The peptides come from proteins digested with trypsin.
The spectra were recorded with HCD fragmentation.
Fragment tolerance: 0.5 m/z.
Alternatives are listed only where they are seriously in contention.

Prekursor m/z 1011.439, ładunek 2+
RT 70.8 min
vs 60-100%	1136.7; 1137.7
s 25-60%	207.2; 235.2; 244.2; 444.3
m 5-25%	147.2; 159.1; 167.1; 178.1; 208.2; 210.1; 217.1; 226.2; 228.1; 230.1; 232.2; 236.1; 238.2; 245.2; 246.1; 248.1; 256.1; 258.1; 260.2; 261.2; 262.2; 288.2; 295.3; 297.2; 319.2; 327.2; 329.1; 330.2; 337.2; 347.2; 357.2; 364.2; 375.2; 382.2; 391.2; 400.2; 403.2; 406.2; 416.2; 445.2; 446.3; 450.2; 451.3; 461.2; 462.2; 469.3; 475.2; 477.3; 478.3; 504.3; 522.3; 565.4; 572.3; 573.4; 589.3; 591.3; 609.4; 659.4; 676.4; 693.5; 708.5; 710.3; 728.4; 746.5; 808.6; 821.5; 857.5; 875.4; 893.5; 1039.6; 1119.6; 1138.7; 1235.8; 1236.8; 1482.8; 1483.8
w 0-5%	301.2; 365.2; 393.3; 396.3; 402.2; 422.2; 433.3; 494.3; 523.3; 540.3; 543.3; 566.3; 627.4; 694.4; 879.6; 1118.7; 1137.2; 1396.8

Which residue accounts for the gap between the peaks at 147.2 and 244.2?
Gap of 97.0 observed, consistent with residue mass 97.1 for proline (P).

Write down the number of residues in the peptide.
Peptide length = 18 residues.

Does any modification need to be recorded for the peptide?
Modified: yes (carbamidomethylation on C7 and carbamidomethylation on C10).

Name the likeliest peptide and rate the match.
SFFSASC[+57.0215]VPC[+57.0215]ADQSSFPK
How sure: near certain

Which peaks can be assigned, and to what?
y1 at 147.2, y2 at 244.2, y3 at 391.2, y4 at 478.3, y5 at 565.4, y6 at 693.5, y7 at 808.6, y8 at 879.6, y9 at 1039.6, y10 at 1136.7, y11 at 1235.8, y13 at 1482.8, b2 at 235.2, b3 at 382.2, b4 at 469.3, b5 at 540.3, b6 at 627.4, y2-H2O at 226.2, y4-NH3 at 461.2, y6-NH3 at 676.4, y10-H2O at 1118.7, y10-NH3 at 1119.6, b2-H2O at 217.1, b3-H2O at 364.2, b4-H2O at 451.3, b5-H2O at 522.3, b6-H2O at 609.4, a2 at 207.2, b3-H2O iso1 at 365.2, b5-H2O iso1 at 523.3, y5 iso1 at 566.3, y6 iso1 at 694.4, y11 iso1 at 1236.8, y13 iso1 at 1483.8

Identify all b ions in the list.
b2, b3, b4, b5 and b6.

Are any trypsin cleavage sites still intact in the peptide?
Missed sites: 0.